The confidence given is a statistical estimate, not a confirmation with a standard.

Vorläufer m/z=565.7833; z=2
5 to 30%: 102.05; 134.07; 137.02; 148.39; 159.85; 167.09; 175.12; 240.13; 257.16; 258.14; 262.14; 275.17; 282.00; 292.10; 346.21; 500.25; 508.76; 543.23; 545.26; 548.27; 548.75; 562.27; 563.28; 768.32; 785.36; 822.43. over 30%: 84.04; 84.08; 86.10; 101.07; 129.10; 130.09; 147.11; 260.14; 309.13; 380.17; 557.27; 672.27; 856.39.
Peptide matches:
1. NH[+57.0215]AYEIAQK: leaning, 70%
Measured neutral mass: 1129.552 Da
Annotated peaks:
* 147.11 = y(1)
* 275.17 = y(2)
* 346.21 = y(3)
* 822.43 = y(7)
* 508.76 = y(8)++
* 309.13 = b(2)
* 380.17 = b(3)
* 543.23 = b(4)
* 672.27 = b(5)
* 785.36 = b(6)
* 856.39 = b(7)
* 129.10 = y(1)-H2O
* 130.09 = y(1)-NH3
* 257.16 = y(2)-H2O
* 258.14 = y(2)-NH3
* 500.25 = y(8)-NH3++
* 292.10 = b(2)-NH3
* 768.32 = b(6)-NH3
* 557.27 = p-NH3++
* 84.04 = E-H2O immonium
* 84.08 = K-NH3 immonium
* 86.10 = L/I immonium
* 101.07 = Q immonium
* 102.05 = E immonium

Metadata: The sample: organism: Helicobacter pylori. The digestion used trypsin.